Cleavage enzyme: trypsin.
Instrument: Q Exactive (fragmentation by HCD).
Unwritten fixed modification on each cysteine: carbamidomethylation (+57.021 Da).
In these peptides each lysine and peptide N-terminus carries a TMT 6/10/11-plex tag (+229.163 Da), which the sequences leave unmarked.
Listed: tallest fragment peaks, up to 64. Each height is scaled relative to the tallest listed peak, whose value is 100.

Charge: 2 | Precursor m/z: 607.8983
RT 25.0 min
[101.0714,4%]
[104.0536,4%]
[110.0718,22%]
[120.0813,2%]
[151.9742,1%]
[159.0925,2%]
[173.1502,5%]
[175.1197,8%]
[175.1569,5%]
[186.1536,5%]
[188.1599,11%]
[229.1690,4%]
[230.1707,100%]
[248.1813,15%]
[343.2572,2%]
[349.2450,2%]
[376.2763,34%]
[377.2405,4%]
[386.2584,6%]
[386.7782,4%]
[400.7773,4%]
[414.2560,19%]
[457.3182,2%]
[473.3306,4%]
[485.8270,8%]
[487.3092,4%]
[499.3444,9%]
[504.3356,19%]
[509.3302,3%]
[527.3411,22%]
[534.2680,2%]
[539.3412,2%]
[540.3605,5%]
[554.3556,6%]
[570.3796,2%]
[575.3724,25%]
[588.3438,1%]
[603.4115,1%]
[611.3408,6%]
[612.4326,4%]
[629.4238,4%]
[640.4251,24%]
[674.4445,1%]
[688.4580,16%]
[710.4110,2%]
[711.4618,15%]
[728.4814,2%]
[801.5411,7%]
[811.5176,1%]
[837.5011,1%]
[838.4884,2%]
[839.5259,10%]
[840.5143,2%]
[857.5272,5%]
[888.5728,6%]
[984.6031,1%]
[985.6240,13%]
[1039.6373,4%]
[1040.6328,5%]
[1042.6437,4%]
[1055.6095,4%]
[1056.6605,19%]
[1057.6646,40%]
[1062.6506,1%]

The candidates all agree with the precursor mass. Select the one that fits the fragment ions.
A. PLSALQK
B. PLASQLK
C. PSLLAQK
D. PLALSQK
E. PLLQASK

PSLLAQK (C). The counts of b and y ions that match are 7 for A, 3 for B, 11 for C, 5 for D and 3 for E.

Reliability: firm
Ions assigned: [(376.2763, "y1"), (504.3356, "y2"), (575.3724, "y3"), (688.4580, "y4"), (801.5411, "y5"), (888.5728, "y6"), (414.2560, "b2"), (527.3411, "b3"), (640.4251, "b4"), (711.4618, "b5"), (839.5259, "b6"), (487.3092, "y2-NH3"), (509.3302, "b3-H2O"), (386.2584, "a2"), (499.3444, "a3"), (612.4326, "a4"), (101.0714, "immonium Q"), (230.1707, "whole tag")]